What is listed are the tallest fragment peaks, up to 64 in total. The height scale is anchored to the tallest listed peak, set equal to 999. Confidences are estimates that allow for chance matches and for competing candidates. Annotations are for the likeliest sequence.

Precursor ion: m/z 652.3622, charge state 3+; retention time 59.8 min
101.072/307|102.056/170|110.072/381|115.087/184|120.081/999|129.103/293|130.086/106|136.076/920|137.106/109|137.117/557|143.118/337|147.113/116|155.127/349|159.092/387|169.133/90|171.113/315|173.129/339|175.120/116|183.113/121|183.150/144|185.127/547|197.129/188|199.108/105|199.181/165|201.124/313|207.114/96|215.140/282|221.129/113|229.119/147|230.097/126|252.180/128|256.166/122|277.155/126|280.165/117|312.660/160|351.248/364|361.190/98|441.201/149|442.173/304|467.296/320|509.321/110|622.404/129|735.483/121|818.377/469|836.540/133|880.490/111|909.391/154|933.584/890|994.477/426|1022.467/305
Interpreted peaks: y1 at 155.127, y3 at 351.248, y5 at 509.321, y6 at 622.404, y7 at 735.483, y8 at 836.540, y9 at 933.584, y9^2+ at 467.296, b3 at 442.173, b7 at 909.391, b8 at 1022.467, y1-H2O at 137.117, a8 at 994.477
Best candidate: DR[+10.0083]C[+57.0215]PLPC[+57.0215]IPTLIGTPVK[+8.0142]
Confidence: near certain, 99%
Close rivals: none
Mods: a heavy SILAC label on R2, carbamidomethylation on C3, carbamidomethylation on C7 and a heavy SILAC label on K17 | Molecular formula: C73[13C]12H145N17[15N]6O24S2 | Calculated mass: 1954.0499 Da | Explained intensity: 32% | Bond coverage: 9 of 16 | From protein: Rac GTPase-activating protein 1 (RACGAP1, Q9H0H5) | Residues: 329-345 | Measured neutral mass: 1954.065 Da

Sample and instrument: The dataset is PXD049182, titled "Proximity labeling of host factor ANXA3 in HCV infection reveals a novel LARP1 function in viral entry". Sample conditions: organism: Homo sapiens; hepatitis C virus; strain: Huh7.5; material: cell lysate streptavidin pull-down; extract: biotinylated proteins, streptavidin enrichment, in-gel trypsin digest. Proteins were digested with trypsin. Run on Q Exactive, fragmented with HCD.